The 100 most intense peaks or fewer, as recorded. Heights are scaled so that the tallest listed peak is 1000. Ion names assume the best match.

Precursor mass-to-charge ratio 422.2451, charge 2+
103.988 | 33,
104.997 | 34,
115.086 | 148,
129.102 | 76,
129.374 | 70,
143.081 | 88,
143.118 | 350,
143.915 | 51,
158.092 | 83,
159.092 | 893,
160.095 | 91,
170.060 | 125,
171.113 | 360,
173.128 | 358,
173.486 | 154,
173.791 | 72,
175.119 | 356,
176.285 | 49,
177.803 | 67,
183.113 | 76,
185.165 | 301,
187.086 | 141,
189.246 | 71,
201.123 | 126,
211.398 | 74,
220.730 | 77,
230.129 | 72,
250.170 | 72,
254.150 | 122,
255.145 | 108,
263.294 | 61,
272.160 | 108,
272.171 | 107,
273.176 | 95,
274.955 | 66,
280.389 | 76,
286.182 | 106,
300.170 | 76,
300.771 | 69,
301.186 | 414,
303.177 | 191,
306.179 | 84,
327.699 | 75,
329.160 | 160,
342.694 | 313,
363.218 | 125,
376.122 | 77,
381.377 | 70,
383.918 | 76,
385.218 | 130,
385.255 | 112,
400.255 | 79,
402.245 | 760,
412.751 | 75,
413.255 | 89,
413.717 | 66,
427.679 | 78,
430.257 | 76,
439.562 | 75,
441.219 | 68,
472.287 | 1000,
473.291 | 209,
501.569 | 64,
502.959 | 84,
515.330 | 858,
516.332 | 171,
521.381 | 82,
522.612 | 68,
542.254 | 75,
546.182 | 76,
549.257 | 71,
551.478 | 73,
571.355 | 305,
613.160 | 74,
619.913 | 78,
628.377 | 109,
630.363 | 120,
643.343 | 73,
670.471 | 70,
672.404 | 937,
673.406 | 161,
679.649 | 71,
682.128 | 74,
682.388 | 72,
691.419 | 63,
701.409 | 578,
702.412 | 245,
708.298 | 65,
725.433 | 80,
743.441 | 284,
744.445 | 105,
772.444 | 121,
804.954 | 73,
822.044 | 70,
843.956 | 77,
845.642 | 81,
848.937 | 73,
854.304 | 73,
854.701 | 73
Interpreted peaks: 175.119: y1, 303.177: y2, 402.245: y3, 515.330: y4, 701.409: y5, 772.444: y6, 143.081: b2, 329.160: b3, 158.092: y1-17, 385.218: y3-17, 342.694: y5-17(2+), 115.086: a2, 159.092: W immonium, 160.095: W immonium iso1, 516.332: y4 iso1, 702.412: y5 iso1
Leading candidate: AAWLVQR (confidence 99%)
Modifications: none
Chemical formula: C39H62N12O9
Theoretical neutral mass: 842.4763 Da
Error: -0.7 ppm
Intensity explained: 33%
Protein match: RNA-polymerase II-associated protein 3-like C-terminal domain-containing protein (CHLRE_12g556100v5, A0A2K3D5T6)
Position in protein: 706-712
Precursor neutral mass: 842.476 Da

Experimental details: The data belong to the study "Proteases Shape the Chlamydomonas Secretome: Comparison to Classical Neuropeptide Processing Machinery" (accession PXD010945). The analysed material came from Chlamydomonas reinhardtii. The sample: material: soluble secretome of mating gametes; extract: SDS-PAGE gel slice, tryptic digest. Protein cleavage by trypsin. Acquisition was done on Orbitrap Fusion.